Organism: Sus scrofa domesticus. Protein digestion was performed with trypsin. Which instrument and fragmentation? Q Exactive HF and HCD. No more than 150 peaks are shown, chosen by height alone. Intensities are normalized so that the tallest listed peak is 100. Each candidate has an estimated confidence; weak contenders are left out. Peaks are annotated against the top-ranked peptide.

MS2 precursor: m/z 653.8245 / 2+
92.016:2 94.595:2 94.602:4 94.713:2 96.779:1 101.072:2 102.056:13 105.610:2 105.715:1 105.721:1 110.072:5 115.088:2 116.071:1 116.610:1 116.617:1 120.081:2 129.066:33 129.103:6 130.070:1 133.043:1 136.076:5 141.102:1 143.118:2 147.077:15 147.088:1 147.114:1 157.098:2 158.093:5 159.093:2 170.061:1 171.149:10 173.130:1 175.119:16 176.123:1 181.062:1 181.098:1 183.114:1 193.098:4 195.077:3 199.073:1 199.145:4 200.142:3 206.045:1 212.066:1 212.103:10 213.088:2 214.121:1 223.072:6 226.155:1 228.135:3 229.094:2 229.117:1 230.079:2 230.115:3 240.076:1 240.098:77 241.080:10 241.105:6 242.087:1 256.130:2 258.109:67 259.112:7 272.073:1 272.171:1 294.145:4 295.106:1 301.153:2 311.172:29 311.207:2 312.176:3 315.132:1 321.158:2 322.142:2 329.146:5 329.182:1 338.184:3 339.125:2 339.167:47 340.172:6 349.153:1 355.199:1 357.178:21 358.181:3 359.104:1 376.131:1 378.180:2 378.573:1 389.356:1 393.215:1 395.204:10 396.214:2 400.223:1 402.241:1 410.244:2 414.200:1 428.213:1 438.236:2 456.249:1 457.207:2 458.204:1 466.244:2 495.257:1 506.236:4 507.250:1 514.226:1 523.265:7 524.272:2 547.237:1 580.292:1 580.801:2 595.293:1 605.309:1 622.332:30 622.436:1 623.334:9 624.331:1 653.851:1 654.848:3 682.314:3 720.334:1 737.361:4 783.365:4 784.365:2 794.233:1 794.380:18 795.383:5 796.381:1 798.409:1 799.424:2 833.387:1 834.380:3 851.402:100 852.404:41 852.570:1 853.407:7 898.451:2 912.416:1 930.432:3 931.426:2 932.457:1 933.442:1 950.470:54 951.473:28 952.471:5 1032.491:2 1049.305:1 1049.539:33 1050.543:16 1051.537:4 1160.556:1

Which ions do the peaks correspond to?
y1 +R (175.119), y2 +Y (338.184), y3 +G (395.204), y4 +Q (523.265), y5 +V (622.332), y6 +D (737.361), y7 +G (794.380), y8 +G (851.402), y9 +V (950.470), y10 +V (1049.539), b2 +EQ (258.109), b3 +V (357.178), b4 +V (456.249), y1-17 (158.093), y2-17 (321.158), y3-17 (378.180), y4-17 (506.236), y5-17 (605.309), y6-17 (720.334), y8-18 (833.387), y8-17 (834.380), y9-18 (932.457), y9-17 (933.442), y11-18^2 (580.292), b2-18 (240.098), b2-17 (241.080), b3-18 (339.167), b4-18 (438.236), b5-18 (495.257), a1 (102.056), a2 (230.115), a3 (329.182), internal VG-28 (129.103), internal VG (157.098), internal VV-28 (171.149), internal VV (199.145), internal QV-28 (200.142), internal VGG (214.121), internal QV (228.135), internal GGD (230.079), internal VGGD (329.146), internal QGY (349.153), imm. Q (101.072), imm. Y (136.076), y1 iso1 (176.123), b2 iso1 (259.112), b3-18 iso1 (340.172), b3 iso1 (358.181), y4 iso1 (524.272), y5 iso1 (623.334), y7 iso1 (795.383), y7 iso2 (796.381), y8 iso1 (852.404), y8 iso2 (853.407), y9 iso1 (951.473), y9 iso2 (952.471), y10 iso1 (1050.543), y10 iso2 (1051.537)

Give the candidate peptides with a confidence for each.
EQVVGGDVQGYR (confidence 99%)

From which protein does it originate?
Xin actin binding repeat containing 1 (XIRP1, A0A8D1GT57), residues 528 to 539 (not unique: other genes encoding it, 1).

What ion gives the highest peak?
The peak at m/z 851.402 is the ion y8, which here means the last 8 residues (GGDVQGYR), charge 1+.

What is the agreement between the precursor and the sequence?
Error +2.4 ppm vs. calculated m/z 653.8229.

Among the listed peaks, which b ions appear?
b2, b3 and b4.